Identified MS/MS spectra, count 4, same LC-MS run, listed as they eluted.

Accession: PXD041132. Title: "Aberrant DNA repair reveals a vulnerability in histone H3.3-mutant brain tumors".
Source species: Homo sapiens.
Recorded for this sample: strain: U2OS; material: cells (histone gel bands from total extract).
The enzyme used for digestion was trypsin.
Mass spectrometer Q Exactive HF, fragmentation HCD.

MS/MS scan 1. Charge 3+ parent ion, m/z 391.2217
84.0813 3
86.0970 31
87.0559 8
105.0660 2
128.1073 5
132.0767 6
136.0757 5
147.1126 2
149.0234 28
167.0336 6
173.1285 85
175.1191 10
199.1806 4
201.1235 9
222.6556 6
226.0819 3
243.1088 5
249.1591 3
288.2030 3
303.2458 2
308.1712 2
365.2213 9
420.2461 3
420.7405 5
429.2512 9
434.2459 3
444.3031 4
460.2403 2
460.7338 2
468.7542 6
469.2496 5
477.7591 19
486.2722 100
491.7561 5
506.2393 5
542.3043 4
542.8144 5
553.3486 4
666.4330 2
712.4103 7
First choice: SINQGLDRLR
Est. probability: 0.99
Matched peaks:
84.0813 3 ?
86.0970 31 imm(L/I)
87.0559 8 imm(N)
105.0660 2 ?
128.1073 5 ?
132.0767 6 ?
136.0757 5 ?
147.1126 2 ?
149.0234 28 ?
167.0336 6 ?
173.1285 85 a2
175.1191 10 y1
199.1806 4 ?
201.1235 9 b2
222.6556 6 y3^2
226.0819 3 ?
243.1088 5 internal-NQ
249.1591 3 ?
288.2030 3 y2
303.2458 2 ?
308.1712 2 ?
365.2213 9 y6^2
420.2461 3 y7-H2O^2
420.7405 5 y7-NH3^2
429.2512 9 y7^2
434.2459 3 ?
444.3031 4 y3
460.2403 2 ?
460.7338 2 ?
468.7542 6 ?
469.2496 5 ?
477.7591 19 y8-NH3^2
486.2722 100 y8^2
491.7561 5 ?
506.2393 5 ?
542.3043 4 y4-NH3
542.8144 5 y9^2
553.3486 4 ?
666.4330 2 ?
712.4103 7 y6-NH3

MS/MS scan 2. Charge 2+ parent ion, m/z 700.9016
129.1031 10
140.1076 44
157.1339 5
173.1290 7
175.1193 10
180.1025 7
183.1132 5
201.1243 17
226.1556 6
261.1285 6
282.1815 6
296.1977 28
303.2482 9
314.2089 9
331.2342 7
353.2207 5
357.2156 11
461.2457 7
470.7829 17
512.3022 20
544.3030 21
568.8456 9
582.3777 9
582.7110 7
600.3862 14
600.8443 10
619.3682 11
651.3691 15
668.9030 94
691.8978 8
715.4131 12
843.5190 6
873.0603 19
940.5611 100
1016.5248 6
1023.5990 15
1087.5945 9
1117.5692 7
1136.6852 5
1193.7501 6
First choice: VTIM(ox)PKDIQLAR
Est. probability: 0.99
Matched peaks:
129.1031 10 ?
140.1076 44 ?
157.1339 5 ?
173.1290 7 a2
175.1193 10 y1
180.1025 7 ?
183.1132 5 b2-H2O
201.1243 17 b2
226.1556 6 internal-PK
261.1285 6 internal-IM(ox)
282.1815 6 ?
296.1977 28 b3-H2O
303.2482 9 ?
314.2089 9 b3
331.2342 7 ?
353.2207 5 ?
357.2156 11 internal-KDI
461.2457 7 b4
470.7829 17 y8^2
512.3022 20 y9-CH4SO^2
544.3030 21 y9^2
568.8456 9 y10-CH4SO^2
582.3777 9 ?
582.7110 7 ?
600.3862 14 y5
600.8443 10 y10^2
619.3682 11 y11-CH4SO^2
651.3691 15 y11^2
668.9030 94 p-CH4SO^2
691.8978 8 p-H2O^2
715.4131 12 y6
843.5190 6 ?
873.0603 19 ?
940.5611 100 y8
1016.5248 6 ?
1023.5990 15 y9-CH4SO
1087.5945 9 y9
1117.5692 7 ?
1136.6852 5 y10-CH4SO
1193.7501 6 ?

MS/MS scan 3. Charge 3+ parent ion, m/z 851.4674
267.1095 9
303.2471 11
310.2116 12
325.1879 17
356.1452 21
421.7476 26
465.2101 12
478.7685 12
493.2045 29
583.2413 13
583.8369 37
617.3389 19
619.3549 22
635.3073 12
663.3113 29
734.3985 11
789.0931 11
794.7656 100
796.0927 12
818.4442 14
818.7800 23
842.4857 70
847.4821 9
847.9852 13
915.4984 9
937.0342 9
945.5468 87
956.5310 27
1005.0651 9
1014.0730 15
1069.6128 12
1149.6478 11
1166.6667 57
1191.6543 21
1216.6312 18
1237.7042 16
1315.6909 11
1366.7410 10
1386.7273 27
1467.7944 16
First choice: VAPEEHPVLLTEAPLNPKANREK
Est. probability: 0.99
Matched peaks:
267.1095 9 internal-EH
303.2471 11 ?
310.2116 12 internal-PVL
325.1879 17 internal-PLN
356.1452 21 internal-PEE
421.7476 26 y7^2
465.2101 12 ?
478.7685 12 y8^2
493.2045 29 internal-PEEH
583.2413 13 ?
583.8369 37 y10^2
617.3389 19 y5
619.3549 22 y11^2
635.3073 12 ?
663.3113 29 b6
734.3985 11 y13^2
789.0931 11 ?
794.7656 100 y21^3
796.0927 12 ?
818.4442 14 y22^3
818.7800 23 y22^3 M+1
842.4857 70 y7
847.4821 9 y15^2
847.9852 13 y15^2 M+1
915.4984 9 ?
937.0342 9 y17-NH3^2
945.5468 87 y17^2
956.5310 27 y8
1005.0651 9 y18-H2O^2
1014.0730 15 y18^2
1069.6128 12 y9
1149.6478 11 y10-NH3
1166.6667 57 y10
1191.6543 21 y21^2
1216.6312 18 ?
1237.7042 16 y11
1315.6909 11 b12
1366.7410 10 y12
1386.7273 27 b13
1467.7944 16 y13

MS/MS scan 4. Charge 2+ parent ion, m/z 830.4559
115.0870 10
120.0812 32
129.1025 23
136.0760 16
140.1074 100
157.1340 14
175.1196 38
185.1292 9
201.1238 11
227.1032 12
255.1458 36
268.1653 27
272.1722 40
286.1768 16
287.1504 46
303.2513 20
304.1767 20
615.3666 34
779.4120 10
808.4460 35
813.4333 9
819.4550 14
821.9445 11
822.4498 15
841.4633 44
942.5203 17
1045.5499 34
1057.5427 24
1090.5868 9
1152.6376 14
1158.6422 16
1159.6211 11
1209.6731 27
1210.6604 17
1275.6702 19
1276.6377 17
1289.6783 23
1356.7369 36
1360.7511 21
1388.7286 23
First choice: FRFGPLTPELMVPR
Est. probability: 0.99
Matched peaks:
115.0870 10 ?
120.0812 32 imm(F)
129.1025 23 ?
136.0760 16 ?
140.1074 100 ?
157.1340 14 ?
175.1196 38 y1
185.1292 9 ?
201.1238 11 ?
227.1032 12 internal-PE
255.1458 36 y2-NH3
268.1653 27 internal-GPL
272.1722 40 y2
286.1768 16 ?
287.1504 46 b2-NH3
303.2513 20 ?
304.1767 20 b2
615.3666 34 y5
779.4120 10 ?
808.4460 35 ?
813.4333 9 ?
819.4550 14 b7
821.9445 11 p-NH3^2
822.4498 15 p-NH3^2 M+1
841.4633 44 y7
942.5203 17 y8
1045.5499 34 b9
1057.5427 24 ?
1090.5868 9 ?
1152.6376 14 y10
1158.6422 16 b10
1159.6211 11 ?
1209.6731 27 y11
1210.6604 17 ?
1275.6702 19 ?
1276.6377 17 ?
1289.6783 23 b11
1356.7369 36 y12
1360.7511 21 a12
1388.7286 23 b12